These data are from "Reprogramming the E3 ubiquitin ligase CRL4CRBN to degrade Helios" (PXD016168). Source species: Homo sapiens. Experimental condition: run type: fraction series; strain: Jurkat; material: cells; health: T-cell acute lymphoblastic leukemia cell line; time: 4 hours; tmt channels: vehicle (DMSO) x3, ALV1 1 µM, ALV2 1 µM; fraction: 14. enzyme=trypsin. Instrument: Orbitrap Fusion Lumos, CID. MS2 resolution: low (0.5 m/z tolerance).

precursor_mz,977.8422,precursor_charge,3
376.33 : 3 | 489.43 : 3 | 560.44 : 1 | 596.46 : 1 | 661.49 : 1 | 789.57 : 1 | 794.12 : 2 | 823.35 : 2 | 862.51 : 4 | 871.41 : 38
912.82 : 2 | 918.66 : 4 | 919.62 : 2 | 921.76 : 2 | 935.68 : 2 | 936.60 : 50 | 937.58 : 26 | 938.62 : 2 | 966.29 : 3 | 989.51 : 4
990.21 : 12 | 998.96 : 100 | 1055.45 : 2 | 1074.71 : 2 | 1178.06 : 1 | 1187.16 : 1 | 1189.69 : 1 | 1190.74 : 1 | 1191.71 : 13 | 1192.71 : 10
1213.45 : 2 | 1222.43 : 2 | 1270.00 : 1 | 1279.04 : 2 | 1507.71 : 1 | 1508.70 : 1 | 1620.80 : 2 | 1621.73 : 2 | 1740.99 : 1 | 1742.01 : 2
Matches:
  [TMT6plex]-NFSSGTIPGTPGPNGEDGVEQTAIK[TMT6plex] | almost certain, 99%
PTMs: a TMT 6/10/11-plex tag on the N-terminus and a TMT 6/10/11-plex tag on K25; Elemental formula: C121[13C]8H205N31[15N]2O44; Monoisotopic mass: 2930.5027 Da; Mass error: +0.7 ppm; Backbone bonds with an ion: 11 of 24; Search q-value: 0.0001; Organism: Homo sapiens
Fragment assignments: y1 (376.33) | y2 (489.43) | y4 (661.49) | y5 (789.57) | b6 (823.35) | y15(2+) (871.41) | y6 (918.66) | y16(2+) (921.76) | b7 (936.60) | b7 13C (937.58) | y18-H2O(2+) (989.51) | y18(2+) (998.96) | y8 (1074.71) | y9 (1189.69) | y9 13C (1190.74) | b10 (1191.71) | b10 13C (1192.71) | b24(2+) (1279.04) | y15 (1740.99)